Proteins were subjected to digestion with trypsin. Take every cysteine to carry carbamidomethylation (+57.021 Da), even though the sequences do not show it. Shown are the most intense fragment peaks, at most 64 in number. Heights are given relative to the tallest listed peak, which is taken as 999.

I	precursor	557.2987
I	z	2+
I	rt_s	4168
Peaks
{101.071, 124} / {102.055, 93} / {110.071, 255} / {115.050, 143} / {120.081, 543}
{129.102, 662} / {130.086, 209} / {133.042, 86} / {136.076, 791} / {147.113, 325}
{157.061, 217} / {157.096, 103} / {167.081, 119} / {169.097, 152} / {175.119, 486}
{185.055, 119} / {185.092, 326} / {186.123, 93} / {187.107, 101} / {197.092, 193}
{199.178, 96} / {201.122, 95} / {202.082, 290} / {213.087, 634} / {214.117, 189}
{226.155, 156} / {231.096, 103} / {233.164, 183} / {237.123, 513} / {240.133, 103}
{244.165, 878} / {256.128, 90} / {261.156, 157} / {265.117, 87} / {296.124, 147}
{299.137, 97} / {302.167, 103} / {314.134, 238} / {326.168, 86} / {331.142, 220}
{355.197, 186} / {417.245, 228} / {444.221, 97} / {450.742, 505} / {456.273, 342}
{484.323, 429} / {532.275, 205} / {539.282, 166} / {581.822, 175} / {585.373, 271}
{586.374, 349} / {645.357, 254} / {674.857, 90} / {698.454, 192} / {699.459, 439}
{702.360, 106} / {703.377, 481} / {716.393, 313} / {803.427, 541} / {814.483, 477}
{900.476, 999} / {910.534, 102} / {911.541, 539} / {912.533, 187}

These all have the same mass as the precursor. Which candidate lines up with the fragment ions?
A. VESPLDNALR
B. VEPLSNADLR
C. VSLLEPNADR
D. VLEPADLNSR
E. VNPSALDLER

E, sequence VNPSALDLER. Matched ions (b and y): 1 for A, 2 for B, 2 for C, 1 for D and 9 for E.

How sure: 0.99
Peak labels:
  900.476 y8+
  803.427 y7+
  450.742 y8++
  175.119 y1+
  716.393 y6+
  645.357 y5+
  417.245 y3+
  532.275 y4+
  197.092 b2-NH3+
  214.117 b2+
  186.123 a2+
  102.055 Imm-E
  256.128 int(PSA)
Probably mixed in: SNPDITPVLR, 2+, precursor 556.31. Ions: b2+ 202.082, b3+ 299.137, y4+ 484.323, y5+ 585.373, y6+ 698.454, y8+ 910.534